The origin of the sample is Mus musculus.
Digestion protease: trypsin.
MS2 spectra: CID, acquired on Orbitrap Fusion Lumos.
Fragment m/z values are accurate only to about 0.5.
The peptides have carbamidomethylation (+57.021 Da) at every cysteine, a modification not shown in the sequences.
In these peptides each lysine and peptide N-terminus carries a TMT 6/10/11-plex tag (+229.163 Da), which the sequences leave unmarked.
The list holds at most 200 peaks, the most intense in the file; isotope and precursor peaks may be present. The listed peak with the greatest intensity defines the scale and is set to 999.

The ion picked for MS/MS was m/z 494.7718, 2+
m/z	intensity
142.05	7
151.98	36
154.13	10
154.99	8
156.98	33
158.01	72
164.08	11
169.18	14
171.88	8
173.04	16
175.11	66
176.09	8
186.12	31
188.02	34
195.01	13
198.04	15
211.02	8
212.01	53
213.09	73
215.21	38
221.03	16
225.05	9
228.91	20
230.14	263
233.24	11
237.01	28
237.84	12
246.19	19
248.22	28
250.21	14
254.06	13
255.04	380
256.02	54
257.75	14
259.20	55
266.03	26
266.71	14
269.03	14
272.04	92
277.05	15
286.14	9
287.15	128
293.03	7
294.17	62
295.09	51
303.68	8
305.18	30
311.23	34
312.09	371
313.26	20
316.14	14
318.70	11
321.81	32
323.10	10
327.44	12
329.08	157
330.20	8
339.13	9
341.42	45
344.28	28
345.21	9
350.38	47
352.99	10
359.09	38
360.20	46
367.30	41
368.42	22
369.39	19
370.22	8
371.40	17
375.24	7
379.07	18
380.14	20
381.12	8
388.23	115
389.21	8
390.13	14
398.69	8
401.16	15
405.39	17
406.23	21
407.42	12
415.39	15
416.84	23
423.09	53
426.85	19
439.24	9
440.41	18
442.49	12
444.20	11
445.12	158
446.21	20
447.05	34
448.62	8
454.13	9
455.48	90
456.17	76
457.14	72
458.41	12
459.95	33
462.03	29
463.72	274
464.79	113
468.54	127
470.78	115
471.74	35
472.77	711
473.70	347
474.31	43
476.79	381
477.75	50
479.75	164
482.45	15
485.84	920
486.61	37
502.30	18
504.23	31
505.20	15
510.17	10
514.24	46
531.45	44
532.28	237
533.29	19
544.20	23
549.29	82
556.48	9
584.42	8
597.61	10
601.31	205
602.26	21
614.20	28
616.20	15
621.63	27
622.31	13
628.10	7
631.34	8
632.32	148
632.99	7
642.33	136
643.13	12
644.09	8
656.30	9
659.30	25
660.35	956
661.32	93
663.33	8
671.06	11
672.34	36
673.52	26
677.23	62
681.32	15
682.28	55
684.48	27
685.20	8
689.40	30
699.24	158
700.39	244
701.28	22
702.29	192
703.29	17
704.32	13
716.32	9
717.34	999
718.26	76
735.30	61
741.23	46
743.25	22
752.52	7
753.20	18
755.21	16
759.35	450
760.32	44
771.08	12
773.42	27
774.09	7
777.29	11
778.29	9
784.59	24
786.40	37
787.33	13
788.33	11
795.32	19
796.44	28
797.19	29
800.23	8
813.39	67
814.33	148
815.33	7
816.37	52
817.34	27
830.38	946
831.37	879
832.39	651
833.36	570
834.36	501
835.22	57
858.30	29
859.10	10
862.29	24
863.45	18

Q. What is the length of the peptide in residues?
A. 8 residues long.

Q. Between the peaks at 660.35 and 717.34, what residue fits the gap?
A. Gap 56.99: glycine (G), residue mass 57.02.

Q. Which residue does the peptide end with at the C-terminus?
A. Arginine (R).

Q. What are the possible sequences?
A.
1) GTGSQGPR (confidence 99%)

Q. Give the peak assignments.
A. 175.11 -> y1+; 259.20 -> a1+; 272.04 -> y2+; 287.15 -> b1+; 312.09 -> y3-NH3+; 329.08 -> y3+; 360.20 -> a2+; 388.23 -> b2+; 389.21 -> b2+ 13C; 445.12 -> b3+; 446.21 -> b3+ 13C; 485.84 -> precursor-H2O++; 514.24 -> b4-H2O+; 532.28 -> b4+; 533.29 -> b4+ 13C; 544.20 -> y5+; 601.31 -> y6+; 602.26 -> y6+ 13C; 632.32 -> a5+; 642.33 -> b5-H2O+; 643.13 -> b5-H2O+ 13C; 660.35 -> b5+; 661.32 -> b5+ 13C; 699.24 -> b6-H2O+; 700.39 -> b6-NH3+; 701.28 -> b6-NH3+ 13C; 702.29 -> y7+; 703.29 -> y7+ 13C; 717.34 -> b6+; 718.26 -> b6+ 13C; 796.44 -> b7-H2O+; 814.33 -> b7+; 815.33 -> b7+ 13C